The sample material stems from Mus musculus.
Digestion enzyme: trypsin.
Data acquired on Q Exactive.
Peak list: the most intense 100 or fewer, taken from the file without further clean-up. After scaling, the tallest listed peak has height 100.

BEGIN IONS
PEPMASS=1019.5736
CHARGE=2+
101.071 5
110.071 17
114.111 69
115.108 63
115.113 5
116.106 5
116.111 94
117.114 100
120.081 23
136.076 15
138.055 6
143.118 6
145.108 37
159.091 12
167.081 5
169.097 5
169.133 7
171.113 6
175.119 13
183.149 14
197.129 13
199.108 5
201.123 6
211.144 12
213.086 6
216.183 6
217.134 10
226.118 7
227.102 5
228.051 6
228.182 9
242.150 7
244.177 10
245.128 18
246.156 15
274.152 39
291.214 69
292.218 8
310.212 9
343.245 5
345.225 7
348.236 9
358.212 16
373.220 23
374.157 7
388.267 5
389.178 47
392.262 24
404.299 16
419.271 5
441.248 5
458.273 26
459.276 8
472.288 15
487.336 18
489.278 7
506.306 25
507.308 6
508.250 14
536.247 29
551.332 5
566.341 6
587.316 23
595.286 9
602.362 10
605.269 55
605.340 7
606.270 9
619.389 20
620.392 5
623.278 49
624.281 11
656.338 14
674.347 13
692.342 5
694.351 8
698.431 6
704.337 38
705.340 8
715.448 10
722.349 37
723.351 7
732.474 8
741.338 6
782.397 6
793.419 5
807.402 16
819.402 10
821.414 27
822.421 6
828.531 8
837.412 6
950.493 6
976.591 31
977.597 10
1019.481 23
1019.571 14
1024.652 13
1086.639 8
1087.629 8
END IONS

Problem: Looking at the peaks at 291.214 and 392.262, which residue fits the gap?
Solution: They sit 101.048 apart, and that matches threonine (T) (residue mass 101.048).

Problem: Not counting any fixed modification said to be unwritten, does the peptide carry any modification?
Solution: Yes, it is modified: an iTRAQ 4-plex tag on the N-terminus and an iTRAQ 4-plex tag on K15.

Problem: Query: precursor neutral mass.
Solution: The neutral mass is 2037.133 Da, from (m/z − 1.00728) × 2.

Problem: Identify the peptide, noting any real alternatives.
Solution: [+144.1021]-EDFSVVLQPFLLNTK[+144.1021] - 99%

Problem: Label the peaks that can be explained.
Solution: y1 291.214; y2 392.262; y3 506.306; y4 619.389; y5 732.474; y7 976.591; b1 274.152; b2 389.178; b3 536.247; b4 623.278; b5 722.349; b6 821.414; y3-NH3 489.278; y4-NH3 602.362; y5-NH3 715.448; y8-H2O 1086.639; y8-NH3 1087.629; b4-H2O 605.269; b5-H2O 704.337; a1 246.156; a3 508.250; a4 595.286; a5 694.351; a6 793.419; prec++ 1019.571; int. PF-CO 217.134; int. QP 226.118; int. LQ 242.150; int. PF 245.128; int. PFL 358.212; immonium Q 101.071; immonium F 120.081; intact tag 145.108; reporter ion 114.111; reporter ion 115.108; reporter ion 115.113; reporter ion 116.106; reporter ion 116.111; reporter ion 117.114; y1 isotope 292.218; y3 isotope 507.308; b4-H2O isotope 606.270; y4 isotope 620.392; b4 isotope 624.281; b5-H2O isotope 705.340; b5 isotope 723.351; b6 isotope 822.421; y7 isotope 977.597